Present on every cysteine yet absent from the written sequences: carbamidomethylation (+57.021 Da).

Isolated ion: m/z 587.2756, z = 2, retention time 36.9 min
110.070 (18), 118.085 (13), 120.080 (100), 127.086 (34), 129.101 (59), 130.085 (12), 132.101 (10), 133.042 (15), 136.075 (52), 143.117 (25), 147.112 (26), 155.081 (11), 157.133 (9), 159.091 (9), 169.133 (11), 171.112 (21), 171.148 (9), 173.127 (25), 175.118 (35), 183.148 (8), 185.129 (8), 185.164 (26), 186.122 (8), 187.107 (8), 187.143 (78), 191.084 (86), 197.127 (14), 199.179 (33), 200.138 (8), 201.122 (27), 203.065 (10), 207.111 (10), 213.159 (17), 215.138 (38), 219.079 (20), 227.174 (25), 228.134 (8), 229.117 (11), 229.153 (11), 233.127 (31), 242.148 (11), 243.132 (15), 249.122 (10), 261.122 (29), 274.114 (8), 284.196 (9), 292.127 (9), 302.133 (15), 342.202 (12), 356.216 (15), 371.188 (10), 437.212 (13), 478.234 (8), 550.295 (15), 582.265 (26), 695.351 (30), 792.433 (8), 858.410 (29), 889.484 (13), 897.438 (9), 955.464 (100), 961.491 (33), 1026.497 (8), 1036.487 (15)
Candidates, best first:
  M[Oxidation]APYIFMER 0.99
Mods: oxidation on M1
Monoisotopic mass: 1172.5358 Da
Bonds covered: 6 of 8
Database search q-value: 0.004
Precursor neutral mass: 1172.537 Da
Order taken from the database: F6-E8
Marked peaks:
110.070 18 unknown
118.085 13 unknown
120.080 100 imm(F)
127.086 34 unknown
129.101 59 unknown
130.085 12 unknown
132.101 10 unknown
133.042 15 unknown
136.075 52 imm(Y)
143.117 25 unknown
147.112 26 unknown
155.081 11 b(2)-CH4SO
157.133 9 unknown
159.091 9 unknown
169.133 11 unknown
171.112 21 unknown
171.148 9 unknown
173.127 25 unknown
175.118 35 y(1)
183.148 8 unknown
185.129 8 unknown
185.164 26 unknown
186.122 8 unknown
187.107 8 unknown
187.143 78 unknown
191.084 86 a(2)
197.127 14 unknown
199.179 33 unknown
200.138 8 unknown
201.122 27 unknown
203.065 10 unknown
207.111 10 unknown
213.159 17 unknown
215.138 38 unknown
219.079 20 b(2)
227.174 25 unknown
228.134 8 unknown
229.117 11 unknown
229.153 11 unknown
233.127 31 unknown
242.148 11 unknown
243.132 15 unknown
249.122 10 unknown
261.122 29 unknown
274.114 8 unknown
284.196 9 unknown
292.127 9 unknown
302.133 15 unknown
342.202 12 unknown
356.216 15 unknown
371.188 10 unknown
437.212 13 unknown
478.234 8 y(7)^2
550.295 15 unknown
582.265 26 y(4)
695.351 30 y(5)
792.433 8 unknown
858.410 29 y(6)
889.484 13 unknown
897.438 9 unknown
955.464 100 y(7)
961.491 33 unknown
1026.497 8 y(8)
1036.487 15 unknown

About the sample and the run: The sample: organism: human gut metagenome; material: feces (ex vivo cultured gut microbiota). For digestion, trypsin was used. The peptide ions were fragmented by HCD; the mass spectrometer was Orbitrap Exploris 480.